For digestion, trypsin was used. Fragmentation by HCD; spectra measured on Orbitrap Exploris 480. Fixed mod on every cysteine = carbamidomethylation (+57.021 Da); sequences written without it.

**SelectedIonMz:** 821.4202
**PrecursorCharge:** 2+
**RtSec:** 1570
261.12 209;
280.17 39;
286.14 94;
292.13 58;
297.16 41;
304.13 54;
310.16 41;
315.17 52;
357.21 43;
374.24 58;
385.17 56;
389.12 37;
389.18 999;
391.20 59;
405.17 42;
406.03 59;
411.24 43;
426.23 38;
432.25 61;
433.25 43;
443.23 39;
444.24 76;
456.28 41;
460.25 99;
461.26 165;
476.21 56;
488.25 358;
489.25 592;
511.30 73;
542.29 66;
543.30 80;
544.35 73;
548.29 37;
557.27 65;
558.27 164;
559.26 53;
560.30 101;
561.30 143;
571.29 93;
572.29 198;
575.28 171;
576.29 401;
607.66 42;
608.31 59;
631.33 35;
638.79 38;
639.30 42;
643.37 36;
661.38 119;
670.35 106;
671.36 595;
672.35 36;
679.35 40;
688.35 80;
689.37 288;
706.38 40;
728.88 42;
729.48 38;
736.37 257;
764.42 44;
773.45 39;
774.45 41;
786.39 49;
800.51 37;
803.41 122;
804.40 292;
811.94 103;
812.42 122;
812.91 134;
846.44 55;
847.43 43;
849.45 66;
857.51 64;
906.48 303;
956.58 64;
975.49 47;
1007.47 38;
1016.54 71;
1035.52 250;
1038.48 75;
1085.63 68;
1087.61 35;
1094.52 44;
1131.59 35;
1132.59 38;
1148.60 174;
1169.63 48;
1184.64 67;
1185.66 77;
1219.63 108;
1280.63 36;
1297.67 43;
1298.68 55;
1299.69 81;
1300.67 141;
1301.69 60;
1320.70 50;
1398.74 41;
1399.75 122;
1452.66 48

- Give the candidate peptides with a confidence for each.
  YSATALEGLGAAYAGAR, 90%

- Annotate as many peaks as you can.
  y6: 608.31
y7: 679.35
y8: 736.37
y10: 906.48
y11: 1035.52
y12: 1148.60
y13: 1219.63
y12-NH3: 1131.59
b3-H2O: 304.13
b4-H2O: 405.17
b5-H2O: 476.21
y12-NH3 isotope: 1132.59
Probable co-eluting peptide: VDAVEDKTSSENVEVEALGINLK, charge 3, m/z 820.42; its peaks: b3 286.14, y3 374.24, y5 544.35, y8 857.51, y9 956.58, y10 1085.63